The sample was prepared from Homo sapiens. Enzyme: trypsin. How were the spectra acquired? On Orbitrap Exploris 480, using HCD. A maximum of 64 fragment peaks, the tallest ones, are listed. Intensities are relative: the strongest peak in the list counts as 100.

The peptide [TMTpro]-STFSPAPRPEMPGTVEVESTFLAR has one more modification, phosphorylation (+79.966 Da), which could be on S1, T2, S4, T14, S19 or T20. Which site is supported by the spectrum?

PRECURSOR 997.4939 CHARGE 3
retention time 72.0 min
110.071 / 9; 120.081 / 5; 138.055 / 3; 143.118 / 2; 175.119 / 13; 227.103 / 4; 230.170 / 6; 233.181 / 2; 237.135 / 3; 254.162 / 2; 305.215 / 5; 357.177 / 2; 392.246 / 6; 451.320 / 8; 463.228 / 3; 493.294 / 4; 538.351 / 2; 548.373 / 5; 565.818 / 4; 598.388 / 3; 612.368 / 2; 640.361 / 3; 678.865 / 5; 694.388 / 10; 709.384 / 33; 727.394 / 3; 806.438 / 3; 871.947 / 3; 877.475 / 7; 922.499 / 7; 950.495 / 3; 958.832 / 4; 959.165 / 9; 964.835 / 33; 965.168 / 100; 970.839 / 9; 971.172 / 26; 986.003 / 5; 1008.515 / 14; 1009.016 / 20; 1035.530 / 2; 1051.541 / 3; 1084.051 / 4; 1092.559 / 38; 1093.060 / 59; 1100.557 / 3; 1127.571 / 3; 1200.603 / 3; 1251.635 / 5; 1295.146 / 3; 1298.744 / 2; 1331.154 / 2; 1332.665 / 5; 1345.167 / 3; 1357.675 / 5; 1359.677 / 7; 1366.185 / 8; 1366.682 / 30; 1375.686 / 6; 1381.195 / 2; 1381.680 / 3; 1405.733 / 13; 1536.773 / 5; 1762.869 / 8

The modification is assigned to S4: [TMTpro]-STFS[Phospho]PAPRPEMPGTVEVESTFLAR. S4, not T2, is consistent with b2+ at 493.294 and b3+ at 640.361. Putting the modification on S4 matches b1+ at 392.246, b2+ at 493.294 and b3+ at 640.361; putting it on S1 does not. The ion evidence from y18++ at 1008.515, y20++ at 1092.559 and y13+ at 1405.733 matches a modified S4 and not a modification on T14.

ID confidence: almost certain, 99%
What each peak is:
y1+: 175.12
y6+: 694.39
y8+: 922.50
y9+: 1051.54
y13+: 1405.73
y14+: 1536.77
y16+: 1762.87
y18++: 1008.52
y20++: 1092.56
b1+: 392.25
b2+: 493.29
b3+: 640.36
y20-NH3++: 1084.05
y22-H3PO4++: 1200.60
b4-H3PO4+: 709.38
b5-H3PO4+: 806.44
b6-H3PO4+: 877.48
b8-H3PO4++: 565.82
b10-H3PO4++: 678.87
b14-H3PO4++: 871.95
b16-H3PO4++: 986.00
b17-H3PO4++: 1035.53
a3+: 612.37
p-H3PO4+++: 964.84
F immonium: 120.08
cleaved tag: 305.22
p-H3PO4+++ iso1: 965.17
y18++ iso1: 1009.02
y20++ iso1: 1093.06